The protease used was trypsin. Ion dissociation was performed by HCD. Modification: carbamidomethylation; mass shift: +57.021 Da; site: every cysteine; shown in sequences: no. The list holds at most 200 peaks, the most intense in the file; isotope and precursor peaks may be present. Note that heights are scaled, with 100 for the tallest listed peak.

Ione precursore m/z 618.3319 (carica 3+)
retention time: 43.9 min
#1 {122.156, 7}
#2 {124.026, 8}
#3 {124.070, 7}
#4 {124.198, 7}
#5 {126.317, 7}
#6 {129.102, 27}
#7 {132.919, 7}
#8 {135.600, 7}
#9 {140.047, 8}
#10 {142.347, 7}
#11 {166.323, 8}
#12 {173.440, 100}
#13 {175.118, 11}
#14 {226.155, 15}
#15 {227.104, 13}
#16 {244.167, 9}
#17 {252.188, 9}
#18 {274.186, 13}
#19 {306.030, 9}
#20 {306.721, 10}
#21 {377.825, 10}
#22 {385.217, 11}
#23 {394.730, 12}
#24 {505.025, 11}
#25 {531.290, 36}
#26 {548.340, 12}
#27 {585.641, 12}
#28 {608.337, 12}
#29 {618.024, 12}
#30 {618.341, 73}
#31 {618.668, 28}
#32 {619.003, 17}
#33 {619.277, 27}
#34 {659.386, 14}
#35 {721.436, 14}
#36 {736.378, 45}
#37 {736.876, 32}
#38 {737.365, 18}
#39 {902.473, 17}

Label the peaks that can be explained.
mz,ion
129.102,a2
175.118,y1
226.155,a3
227.104,PE internal
274.186,y2
385.217,y3-H2O
531.290,y4
608.337,b6
659.386,y5
721.436,b7
736.378,y12 2+
736.876,y12 2+ 13C
902.473,y7

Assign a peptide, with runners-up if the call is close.
VGPKPELTEDQKQEVR, high

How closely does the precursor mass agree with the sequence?
We calculate m/z 618.3303, so the error is +2.6 ppm.

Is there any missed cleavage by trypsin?
1, namely after K12.